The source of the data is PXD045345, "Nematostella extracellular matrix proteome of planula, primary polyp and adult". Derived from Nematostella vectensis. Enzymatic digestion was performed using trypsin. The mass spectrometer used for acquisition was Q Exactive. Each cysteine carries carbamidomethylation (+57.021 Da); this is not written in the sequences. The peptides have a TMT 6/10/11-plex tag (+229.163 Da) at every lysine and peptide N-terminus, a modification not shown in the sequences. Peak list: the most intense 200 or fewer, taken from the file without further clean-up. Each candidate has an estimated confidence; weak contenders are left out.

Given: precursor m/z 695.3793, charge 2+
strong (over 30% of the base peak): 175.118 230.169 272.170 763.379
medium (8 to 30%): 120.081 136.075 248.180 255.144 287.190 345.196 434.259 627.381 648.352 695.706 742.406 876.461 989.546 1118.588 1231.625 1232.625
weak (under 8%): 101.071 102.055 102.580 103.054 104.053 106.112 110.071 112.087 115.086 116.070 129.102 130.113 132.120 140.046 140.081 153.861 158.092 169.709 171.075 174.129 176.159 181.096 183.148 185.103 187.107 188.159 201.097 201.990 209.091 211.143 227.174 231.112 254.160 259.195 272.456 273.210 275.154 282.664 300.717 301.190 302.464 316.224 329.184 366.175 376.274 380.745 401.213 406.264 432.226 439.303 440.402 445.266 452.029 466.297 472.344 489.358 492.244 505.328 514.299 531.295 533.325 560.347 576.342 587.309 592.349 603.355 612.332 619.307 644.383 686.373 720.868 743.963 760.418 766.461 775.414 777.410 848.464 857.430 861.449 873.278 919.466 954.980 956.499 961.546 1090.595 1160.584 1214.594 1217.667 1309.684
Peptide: GFVDDIIEPR (very high)
Calculated mass: 1388.7503 Da
Mass error: -4.5 ppm
Intensity explained: 60%
Bonds covered: 9 of 9
Protein's organism: Nematostella vectensis
Precursor neutral mass: 1388.744 Da
Stretches of unproven order: none
Fragment annotation:
- 102.055: E immonium
- 112.087: R-NH3 immonium
- 120.081: F immonium
- 158.092: y1-NH3
- 175.118: y1
- 227.174: internal-II
- 230.169: intact tag
- 254.160: y2-H2O
- 255.144: y2-NH3
- 259.195: a1
- 272.170: y2
- 287.190: b1
- 401.213: y3
- 406.264: a2
- 434.259: b2
- 505.328: a3
- 514.299: y4
- 533.325: b3
- 627.381: y5
- 648.352: b4
- 686.373: p-H2O++
- 742.406: y6
- 763.379: b5
- 848.464: a6
- 857.430: y7
- 876.461: b6
- 956.499: y8
- 961.546: a7
- 989.546: b7
- 1090.595: a8
- 1118.588: b8